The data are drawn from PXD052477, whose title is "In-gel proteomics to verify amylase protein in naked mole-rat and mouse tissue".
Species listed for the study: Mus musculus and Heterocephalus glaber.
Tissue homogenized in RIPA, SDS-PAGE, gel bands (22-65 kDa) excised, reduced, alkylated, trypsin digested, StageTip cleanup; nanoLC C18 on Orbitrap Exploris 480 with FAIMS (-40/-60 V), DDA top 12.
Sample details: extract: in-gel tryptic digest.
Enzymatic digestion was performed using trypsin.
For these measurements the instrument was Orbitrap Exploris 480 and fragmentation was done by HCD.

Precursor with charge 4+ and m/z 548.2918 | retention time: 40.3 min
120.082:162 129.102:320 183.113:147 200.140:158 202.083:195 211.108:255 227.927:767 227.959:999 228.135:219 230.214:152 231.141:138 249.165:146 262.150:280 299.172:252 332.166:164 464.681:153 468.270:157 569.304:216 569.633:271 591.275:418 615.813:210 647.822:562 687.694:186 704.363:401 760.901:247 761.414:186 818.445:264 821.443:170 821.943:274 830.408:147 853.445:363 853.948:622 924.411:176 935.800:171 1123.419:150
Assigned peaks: 262.150 y2; 924.411 y7; 591.275 y9²⁺; 647.822 y10²⁺; 704.363 y11²⁺; 760.901 y12²⁺; 853.445 y14²⁺; 569.304 y14³⁺; 228.135 b2; 821.443 y14-CH4SO²⁺; 211.108 b2-NH3; 200.140 a2; 299.172 LGQ internal; 569.633 y14³⁺ M+1; 821.943 y14-CH4SO²⁺ M+1; 853.948 y14²⁺ M+1
Interpretation: LNSGLGQLILKEEM[+15.9949]EKESR (high)
Calculated mass: 2189.1362 Da
Error: +0.9 ppm
Intensity explained: 50%
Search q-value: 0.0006
Measured neutral mass: 2189.138 Da